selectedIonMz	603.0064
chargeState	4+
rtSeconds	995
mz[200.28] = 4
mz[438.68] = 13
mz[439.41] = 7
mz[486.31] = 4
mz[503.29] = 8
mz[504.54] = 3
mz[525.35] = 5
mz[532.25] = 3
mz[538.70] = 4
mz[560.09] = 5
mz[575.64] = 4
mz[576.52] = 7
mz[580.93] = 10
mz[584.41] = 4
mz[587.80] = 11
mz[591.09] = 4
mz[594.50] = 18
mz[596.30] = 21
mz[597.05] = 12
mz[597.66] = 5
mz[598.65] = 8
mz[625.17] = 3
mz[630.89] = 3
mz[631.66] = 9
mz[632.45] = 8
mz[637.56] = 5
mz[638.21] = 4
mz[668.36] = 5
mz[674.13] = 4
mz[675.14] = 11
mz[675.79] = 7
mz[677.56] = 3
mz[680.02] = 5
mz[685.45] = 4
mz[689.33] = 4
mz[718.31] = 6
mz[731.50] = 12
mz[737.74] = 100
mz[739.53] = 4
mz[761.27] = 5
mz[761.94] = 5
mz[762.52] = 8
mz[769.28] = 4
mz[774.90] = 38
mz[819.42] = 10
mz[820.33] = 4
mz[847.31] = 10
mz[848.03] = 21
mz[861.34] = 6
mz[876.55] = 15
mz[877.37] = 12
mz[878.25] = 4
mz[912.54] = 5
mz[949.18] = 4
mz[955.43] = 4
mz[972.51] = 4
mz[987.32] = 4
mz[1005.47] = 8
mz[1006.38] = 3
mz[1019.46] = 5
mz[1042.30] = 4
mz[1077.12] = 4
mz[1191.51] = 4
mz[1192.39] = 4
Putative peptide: AQGDESKGDGDSAGEEGGTENRDK
Confidence: 99%
Modified residues: none; Molecular formula: C91H145N31O46; Monoisotopic mass: 2407.9960 Da; Bond coverage: 13 of 23; Measured neutral mass: 2407.996 Da; Order not fixed by the main ion series: A1-Q2, E5-K7, G8-D9, G10-D11, G14-E15, T19-E20, N21-K24
Identified fragments: {"b2": 200.28, "y8(2+)": 438.68, "y9(2+)": 503.29, "y4": 532.25, "y11(2+)": 596.30, "p-18(4+)": 598.65, "y12(2+)": 631.66, "y13(2+)": 675.14, "y22-18(3+)": 731.50, "y22(3+)": 737.74, "y15(2+)": 761.27, "y6": 762.52, "y7": 819.42, "y7 13C": 820.33, "y17(2+)": 847.31, "y8": 876.55, "y9": 1005.47, "y9 13C": 1006.38, "y20(2+)": 1019.46, "y21(2+)": 1077.12, "y11": 1191.51}

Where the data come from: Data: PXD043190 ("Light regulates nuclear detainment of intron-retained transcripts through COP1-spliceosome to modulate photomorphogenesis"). Sample organism: Arabidopsis thaliana. Recorded for this sample: genotype: DCS6 overexpression (YFP tag); treatment: immunoprecipitation bait DCS6 (YFP tag). The enzyme used for digestion was trypsin. The instrument was Orbitrap Fusion, and the fragmentation method was HCD. Fragment m/z values are accurate only to about 0.5.